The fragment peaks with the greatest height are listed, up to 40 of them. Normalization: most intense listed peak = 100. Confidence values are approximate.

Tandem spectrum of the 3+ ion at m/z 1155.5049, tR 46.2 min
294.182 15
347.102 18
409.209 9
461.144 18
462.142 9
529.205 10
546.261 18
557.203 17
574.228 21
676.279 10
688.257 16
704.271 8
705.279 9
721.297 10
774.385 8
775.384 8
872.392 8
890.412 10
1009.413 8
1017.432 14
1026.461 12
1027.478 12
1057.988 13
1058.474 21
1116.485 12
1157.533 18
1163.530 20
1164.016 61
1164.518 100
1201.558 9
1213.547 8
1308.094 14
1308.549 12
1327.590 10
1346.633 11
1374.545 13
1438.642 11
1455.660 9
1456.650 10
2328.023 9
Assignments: 294.182: y2 +FK; 409.209: y3 +D; 546.261: y4 +H; 774.385: y6 +EV; 1026.461: y8 +HD; 1327.590: y10 +N[+0.9840]W; 1163.530: y19(2+); 347.102: b3 +C[+57.0215]GE; 461.144: b4 +N; 574.228: b5 +L; 721.297: b6 +F; 872.392: y7-NH3; 557.203: b5-NH3; 704.271: b6-NH3; 775.384: y6 M+1
Peptide call: C[+57.0215]GENLFMSSIPNSWSDAIQN[+0.9840]WHDEVHDFK
Confidence: 65%
Other contenders: C[+57.0215]GENLFMSSIPN[+0.9840]SWSDAIQNWHDEVHDFK, 10%
Precursor neutral mass: 3463.493 Da

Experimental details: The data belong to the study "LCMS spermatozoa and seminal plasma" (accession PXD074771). Material from Equus caballus was analysed. The sample: material: seminal plasma. The protease here was trypsin. Measured on Q Exactive HF (HCD).